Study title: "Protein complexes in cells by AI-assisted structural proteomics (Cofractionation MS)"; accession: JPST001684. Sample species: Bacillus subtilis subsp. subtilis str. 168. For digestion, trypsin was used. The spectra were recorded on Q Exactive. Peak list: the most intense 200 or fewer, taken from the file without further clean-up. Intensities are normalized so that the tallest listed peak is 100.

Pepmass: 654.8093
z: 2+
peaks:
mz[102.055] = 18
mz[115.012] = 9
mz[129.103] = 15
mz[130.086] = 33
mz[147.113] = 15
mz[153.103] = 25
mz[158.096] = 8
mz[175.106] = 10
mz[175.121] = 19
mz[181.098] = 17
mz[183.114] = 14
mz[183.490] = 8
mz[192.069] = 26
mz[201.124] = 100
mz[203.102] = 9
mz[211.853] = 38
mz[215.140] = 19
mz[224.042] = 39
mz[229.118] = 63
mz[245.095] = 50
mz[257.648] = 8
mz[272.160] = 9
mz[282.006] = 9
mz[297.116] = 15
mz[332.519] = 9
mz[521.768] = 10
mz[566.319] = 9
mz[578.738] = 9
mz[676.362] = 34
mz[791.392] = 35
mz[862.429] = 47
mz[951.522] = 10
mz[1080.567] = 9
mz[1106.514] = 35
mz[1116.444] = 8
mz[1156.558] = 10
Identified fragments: 175.121 y1 +R, 676.362 y6, 791.392 y7 +N[+0.9840], 862.429 y8 +A, 1106.514 y10 +PM[+15.9949], 203.102 b2 +TT, 158.096 y1-NH3, 175.106 a2, 272.160 a3, 102.055 Imm-E
Sequence: TTPM[+15.9949]AN[+0.9840]ASTIER
Estimated probability: 80%
Measured neutral mass: 1307.604 Da